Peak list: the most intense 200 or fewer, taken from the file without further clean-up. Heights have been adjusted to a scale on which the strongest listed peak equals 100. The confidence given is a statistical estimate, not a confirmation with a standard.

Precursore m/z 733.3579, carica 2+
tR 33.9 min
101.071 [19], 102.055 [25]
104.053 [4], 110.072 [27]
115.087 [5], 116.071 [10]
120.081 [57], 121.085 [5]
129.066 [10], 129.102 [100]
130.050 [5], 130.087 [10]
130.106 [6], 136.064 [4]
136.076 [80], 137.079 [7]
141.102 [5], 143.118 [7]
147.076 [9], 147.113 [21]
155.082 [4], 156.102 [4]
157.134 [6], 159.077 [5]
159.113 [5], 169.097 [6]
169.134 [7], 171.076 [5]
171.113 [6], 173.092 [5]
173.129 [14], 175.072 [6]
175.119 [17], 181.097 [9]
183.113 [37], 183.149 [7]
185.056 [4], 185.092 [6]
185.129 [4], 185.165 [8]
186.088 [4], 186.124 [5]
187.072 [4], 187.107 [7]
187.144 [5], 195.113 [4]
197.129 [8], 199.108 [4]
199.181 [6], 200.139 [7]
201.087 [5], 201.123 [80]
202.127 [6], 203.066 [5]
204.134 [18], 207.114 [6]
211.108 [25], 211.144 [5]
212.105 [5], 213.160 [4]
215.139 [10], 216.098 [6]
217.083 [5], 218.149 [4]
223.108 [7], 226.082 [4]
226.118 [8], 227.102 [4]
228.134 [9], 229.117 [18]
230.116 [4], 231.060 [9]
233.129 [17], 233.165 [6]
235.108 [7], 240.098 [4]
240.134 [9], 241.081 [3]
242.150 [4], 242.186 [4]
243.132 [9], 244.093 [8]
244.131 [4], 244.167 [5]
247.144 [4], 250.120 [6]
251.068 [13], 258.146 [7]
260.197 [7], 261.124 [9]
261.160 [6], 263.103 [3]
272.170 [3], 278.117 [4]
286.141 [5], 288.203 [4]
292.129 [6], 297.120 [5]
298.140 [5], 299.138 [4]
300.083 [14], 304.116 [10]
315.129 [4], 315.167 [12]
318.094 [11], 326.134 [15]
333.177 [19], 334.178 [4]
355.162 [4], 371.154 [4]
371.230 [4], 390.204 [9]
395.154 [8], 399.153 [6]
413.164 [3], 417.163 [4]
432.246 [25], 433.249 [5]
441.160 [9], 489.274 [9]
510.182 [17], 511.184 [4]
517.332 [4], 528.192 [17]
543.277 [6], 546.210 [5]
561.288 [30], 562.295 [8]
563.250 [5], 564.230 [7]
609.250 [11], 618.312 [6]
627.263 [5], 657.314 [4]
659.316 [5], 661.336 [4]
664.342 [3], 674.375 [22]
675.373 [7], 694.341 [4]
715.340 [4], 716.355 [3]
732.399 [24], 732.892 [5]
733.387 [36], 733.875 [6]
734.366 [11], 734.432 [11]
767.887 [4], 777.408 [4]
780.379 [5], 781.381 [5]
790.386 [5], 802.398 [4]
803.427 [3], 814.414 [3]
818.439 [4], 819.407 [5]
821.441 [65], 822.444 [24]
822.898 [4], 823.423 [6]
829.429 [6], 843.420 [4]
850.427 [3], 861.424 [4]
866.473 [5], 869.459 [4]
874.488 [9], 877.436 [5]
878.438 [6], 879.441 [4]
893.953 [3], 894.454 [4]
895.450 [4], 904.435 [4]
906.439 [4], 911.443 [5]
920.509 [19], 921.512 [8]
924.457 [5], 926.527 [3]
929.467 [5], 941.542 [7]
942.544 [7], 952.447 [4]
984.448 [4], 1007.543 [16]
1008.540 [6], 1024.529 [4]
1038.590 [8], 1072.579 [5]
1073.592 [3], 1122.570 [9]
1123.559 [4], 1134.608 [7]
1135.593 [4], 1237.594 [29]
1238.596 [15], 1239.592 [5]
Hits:
- EVDDSVFIEVEGK (0.99)
Modified residues: none
Calculated monoisotopic mass: 1464.6984 Da
Precursor error: +1.9 ppm
Matched intensity: 47%
Cleavages seen: 11 of 12
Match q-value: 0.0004
Fragment ions: a1 at 102.055, imm. F at 120.081, imm. F isotope at 121.085, y1-H2O at 129.102, y1-NH3 at 130.087, y1-H2O isotope at 130.106, y1 at 147.113, internal EG-CO at 159.077, internal DS-CO at 175.072, internal DS-H2O at 185.056, y2-H2O at 186.124, internal EG at 187.072, y2-NH3 at 187.107, a2 at 201.123, a2 isotope at 202.127, internal DS at 203.066, y2 at 204.134, b2-H2O at 211.108, internal IE-CO at 215.139, b2 at 229.117, internal DD at 231.060, internal FI-CO at 233.165, internal IE at 243.132, internal VF at 247.144, internal FI at 261.160, internal VEG at 286.141, internal DDS-H2O at 300.083, y3-H2O at 315.167, internal DDS at 318.094, b3-H2O at 326.134, y3 at 333.177, internal SVF at 334.178, internal FIE at 390.204, internal VDDS at 417.163, y4 at 432.246, y4 isotope at 433.249, b4-H2O at 441.160, internal VFIE at 489.274, b5-H2O at 528.192, y5-H2O at 543.277, b5 at 546.210, y5 at 561.288, y5 isotope at 562.295, b6-H2O at 627.263, y6 at 674.375, y6 isotope at 675.373, y7-H2O at 803.427, y7 at 821.441, y7 isotope at 822.444, y8 at 920.509, y8 isotope at 921.512, y9 at 1007.543, y9 isotope at 1008.540, y10 at 1122.570, y11 at 1237.594, y11 isotope at 1238.596, y11 2nd isotope at 1239.592

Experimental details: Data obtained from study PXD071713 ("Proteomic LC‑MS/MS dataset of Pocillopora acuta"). Sample origin: Pocillopora acuta. The peptides result from digestion with trypsin. Fragmentation was carried out by HCD, with Q Exactive HF as the instrument.